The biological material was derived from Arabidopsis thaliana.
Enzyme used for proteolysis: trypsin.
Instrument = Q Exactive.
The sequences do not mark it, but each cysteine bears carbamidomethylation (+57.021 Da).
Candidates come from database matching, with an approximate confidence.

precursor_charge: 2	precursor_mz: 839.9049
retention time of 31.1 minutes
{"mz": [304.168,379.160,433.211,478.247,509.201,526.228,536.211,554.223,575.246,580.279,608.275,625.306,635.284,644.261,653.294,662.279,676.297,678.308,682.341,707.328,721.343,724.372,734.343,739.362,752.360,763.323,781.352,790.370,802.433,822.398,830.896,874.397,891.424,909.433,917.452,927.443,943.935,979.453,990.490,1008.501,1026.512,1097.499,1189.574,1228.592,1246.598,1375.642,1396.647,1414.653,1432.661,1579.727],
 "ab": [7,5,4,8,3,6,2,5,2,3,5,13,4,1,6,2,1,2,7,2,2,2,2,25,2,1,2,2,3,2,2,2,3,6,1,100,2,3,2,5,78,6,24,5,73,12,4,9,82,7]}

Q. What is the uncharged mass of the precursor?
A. That works out to 1677.795 Da: (m/z − 1.00728) × 2.

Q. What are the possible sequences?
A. VFGEGYVSTGGFETTK - high

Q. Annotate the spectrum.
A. 304.168 b3; 433.211 b4; 478.247 y4; 635.284 b6-H2O; 653.294 b6; 682.341 y6; 724.372 a7; 739.362 y7; 752.360 b7; 790.370 y15²⁺; 822.398 y8-H2O; 830.896 precursor-H2O²⁺; 909.433 y9-H2O; 927.443 y9; 979.453 b10-H2O; 1008.501 y10-H2O; 1026.512 y10; 1189.574 y11; 1228.592 y12-H2O; 1246.598 y12; 1375.642 y13; 1414.653 y14-H2O; 1432.661 y14; 1579.727 y15

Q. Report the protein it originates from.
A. Phosphoethanolamine N-methyltransferase 2 (NMT2, Q944H0), residues 257 to 272; the same sequence is also encoded elsewhere (other genes: 4).